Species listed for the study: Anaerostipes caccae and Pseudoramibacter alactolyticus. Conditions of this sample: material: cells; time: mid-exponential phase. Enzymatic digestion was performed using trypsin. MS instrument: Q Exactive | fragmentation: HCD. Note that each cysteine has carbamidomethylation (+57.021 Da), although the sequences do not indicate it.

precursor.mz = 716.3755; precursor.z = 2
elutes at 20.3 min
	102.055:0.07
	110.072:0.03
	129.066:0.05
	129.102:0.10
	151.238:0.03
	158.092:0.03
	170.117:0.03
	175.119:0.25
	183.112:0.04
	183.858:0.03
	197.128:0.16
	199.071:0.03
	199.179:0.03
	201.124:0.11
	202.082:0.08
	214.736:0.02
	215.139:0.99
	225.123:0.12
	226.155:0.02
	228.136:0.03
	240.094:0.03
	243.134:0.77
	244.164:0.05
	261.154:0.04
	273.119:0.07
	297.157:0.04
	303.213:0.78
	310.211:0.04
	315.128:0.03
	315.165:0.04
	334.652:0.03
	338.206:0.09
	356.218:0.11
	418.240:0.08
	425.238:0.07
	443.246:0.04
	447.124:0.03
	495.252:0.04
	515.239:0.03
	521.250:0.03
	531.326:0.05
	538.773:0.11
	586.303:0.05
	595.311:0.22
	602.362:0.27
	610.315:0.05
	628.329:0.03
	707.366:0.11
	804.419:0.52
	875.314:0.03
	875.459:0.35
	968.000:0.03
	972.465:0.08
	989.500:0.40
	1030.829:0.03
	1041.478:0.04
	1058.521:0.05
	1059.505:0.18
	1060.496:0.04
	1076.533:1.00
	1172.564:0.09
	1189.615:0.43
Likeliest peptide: EIISNASDAIDKR (confidence 0.99)
Formula: C59H102N18O23
Theoretical neutral mass: 1430.7365 Da
Matched intensity: 87%
Bonds covered: 10 of 12
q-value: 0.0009
Protein's organism: Pseudoramibacter alactolyticus
Labelled peaks:
	102.055:0.07 [a1]
	110.072:0.03 [none]
	129.066:0.05 [none]
	129.102:0.10 [none]
	151.238:0.03 [none]
	158.092:0.03 [y1-NH3]
	170.117:0.03 [none]
	175.119:0.25 [y1]
	183.112:0.04 [internal IS-H2O]
	183.858:0.03 [none]
	197.128:0.16 [none]
	199.071:0.03 [none]
	199.179:0.03 [none]
	201.124:0.11 [internal IS]
	202.082:0.08 [internal SN]
	214.736:0.02 [none]
	215.139:0.99 [a2]
	225.123:0.12 [b2-H2O]
	226.155:0.02 [none]
	228.136:0.03 [none]
	240.094:0.03 [none]
	243.134:0.77 [b2]
	244.164:0.05 [none]
	261.154:0.04 [none]
	273.119:0.07 [internal SNA]
	297.157:0.04 [internal ISN-H2O]
	303.213:0.78 [y2]
	310.211:0.04 [none]
	315.128:0.03 [none]
	315.165:0.04 [internal ISN]
	334.652:0.03 [none]
	338.206:0.09 [b3-H2O]
	356.218:0.11 [b3]
	418.240:0.08 [y3]
	425.238:0.07 [b4-H2O]
	443.246:0.04 [b4]
	447.124:0.03 [none]
	495.252:0.04 [y9++]
	515.239:0.03 [none]
	521.250:0.03 [none]
	531.326:0.05 [y4]
	538.773:0.11 [y10++]
	586.303:0.05 [y11-H2O++]
	595.311:0.22 [y11++]
	602.362:0.27 [y5]
	610.315:0.05 [b6-H2O]
	628.329:0.03 [b6]
	707.366:0.11 [prec-H2O++]
	804.419:0.52 [y7]
	875.314:0.03 [none]
	875.459:0.35 [y8]
	968.000:0.03 [none]
	972.465:0.08 [y9-NH3]
	989.500:0.40 [y9]
	1030.829:0.03 [none]
	1041.478:0.04 [none]
	1058.521:0.05 [y10-H2O]
	1059.505:0.18 [y10-NH3]
	1060.496:0.04 [none]
	1076.533:1.00 [y10]
	1172.564:0.09 [none]
	1189.615:0.43 [y11]